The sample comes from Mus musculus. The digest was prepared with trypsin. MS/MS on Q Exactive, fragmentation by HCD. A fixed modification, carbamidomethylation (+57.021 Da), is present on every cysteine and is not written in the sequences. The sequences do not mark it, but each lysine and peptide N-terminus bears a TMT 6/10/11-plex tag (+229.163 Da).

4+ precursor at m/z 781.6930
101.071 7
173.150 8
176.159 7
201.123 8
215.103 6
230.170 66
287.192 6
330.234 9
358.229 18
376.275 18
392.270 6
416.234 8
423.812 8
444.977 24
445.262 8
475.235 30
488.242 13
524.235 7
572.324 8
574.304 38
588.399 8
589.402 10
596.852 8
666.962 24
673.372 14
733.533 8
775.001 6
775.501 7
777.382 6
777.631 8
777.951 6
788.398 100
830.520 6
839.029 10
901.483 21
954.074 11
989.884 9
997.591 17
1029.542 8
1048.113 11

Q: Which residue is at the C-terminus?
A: Lysine, K.

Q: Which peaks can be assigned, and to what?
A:
y1	376.28
y2	733.53
y3(2+)	423.81
y5(2+)	666.96
y5(3+)	444.98
y7(2+)	775.00
y8(2+)	839.03
y10(2+)	954.07
y11(2+)	997.59
y12(2+)	1048.11
b1	358.23
b2	445.26
b3	574.30
b4	673.37
b5	788.40
b6	901.48
b7	1029.54
y8-17(2+)	830.52
a1	330.23
VD internal	215.10
imm Q	101.07
tag ion	230.17
y7(2+) 13C	775.50

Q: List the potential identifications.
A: QSEVDIQTSTEQTDKEIKK (99%)

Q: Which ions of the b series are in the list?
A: b1, b2, b3, b4, b5, b6 and b7.

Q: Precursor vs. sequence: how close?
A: Calc. m/z 781.6943, error -1.7 ppm.

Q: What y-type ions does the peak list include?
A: y1, y2, y3, y5, y7, y8, y10, y11 and y12.